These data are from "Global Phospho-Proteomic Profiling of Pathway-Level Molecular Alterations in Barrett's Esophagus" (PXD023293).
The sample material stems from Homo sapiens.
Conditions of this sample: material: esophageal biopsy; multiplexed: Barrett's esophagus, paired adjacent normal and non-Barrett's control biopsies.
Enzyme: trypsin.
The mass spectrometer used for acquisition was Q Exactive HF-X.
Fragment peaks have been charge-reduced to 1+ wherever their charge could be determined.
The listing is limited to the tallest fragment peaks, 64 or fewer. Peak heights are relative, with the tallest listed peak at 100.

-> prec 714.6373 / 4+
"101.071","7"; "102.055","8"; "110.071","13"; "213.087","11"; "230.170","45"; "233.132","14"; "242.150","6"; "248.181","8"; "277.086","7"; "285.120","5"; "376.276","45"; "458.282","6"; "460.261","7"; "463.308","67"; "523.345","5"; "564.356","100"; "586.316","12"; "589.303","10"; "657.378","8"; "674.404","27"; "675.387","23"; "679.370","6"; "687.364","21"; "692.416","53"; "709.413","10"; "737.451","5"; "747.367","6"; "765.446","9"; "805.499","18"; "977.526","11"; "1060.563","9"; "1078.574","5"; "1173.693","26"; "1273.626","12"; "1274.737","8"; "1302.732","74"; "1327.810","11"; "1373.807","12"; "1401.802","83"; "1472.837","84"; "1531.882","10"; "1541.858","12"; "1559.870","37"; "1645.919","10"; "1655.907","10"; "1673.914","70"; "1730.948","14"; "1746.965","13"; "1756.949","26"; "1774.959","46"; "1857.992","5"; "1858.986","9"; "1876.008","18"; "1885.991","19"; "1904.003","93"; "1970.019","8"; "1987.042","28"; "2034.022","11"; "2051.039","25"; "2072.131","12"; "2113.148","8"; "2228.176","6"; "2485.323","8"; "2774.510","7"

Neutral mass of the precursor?
Neutral mass: 2854.520 Da; formula: (m/z − 1.00728) × 4.

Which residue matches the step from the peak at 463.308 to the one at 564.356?
A difference of 101.048 is observed; it matches threonine (T), residue mass 101.048.

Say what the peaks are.
376.276 [y1], 463.308 [y2], 564.356 [y3], 692.416 [y4], 805.499 [y5], 460.261 [b2], 589.303 [b3], 1173.693 [b6], 1302.732 [b7], 1401.802 [b8], 1472.837 [b9], 1559.870 [b10], 1673.914 [b11], 1774.959 [b12], 1904.003 [b13], 2051.039 [b14], 674.404 [y4-H2O], 675.387 [y4-NH3], 1541.858 [b10-H2O], 1655.907 [b11-H2O], 1756.949 [b12-H2O], 1885.991 [b13-H2O], 1987.042 [b14-CH4SO], 2034.022 [b14-NH3], 2228.176 [b16-CH4SO], 1274.737 [a7], 1373.807 [a8], 1531.882 [a10], 1645.919 [a11], 1746.965 [a12], 1876.008 [a13], 242.150 [int(IQ)], 277.086 [int(EM[Oxidation])], 101.071 [imm(Q)], 102.055 [imm(E)], 230.170 [cleaved tag]

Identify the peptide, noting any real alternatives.
* [TMT6plex]-TEELNK[TMT6plex]EVASNTEM[Oxidation]IQTSK[TMT6plex], probability 99%

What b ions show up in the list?
b2, b3, b6, b7, b8, b9, b10, b11, b12, b13 and b14.

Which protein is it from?
Keratin, type I cytoskeletal 15 (KRT15, P19012), residues 301 to 319.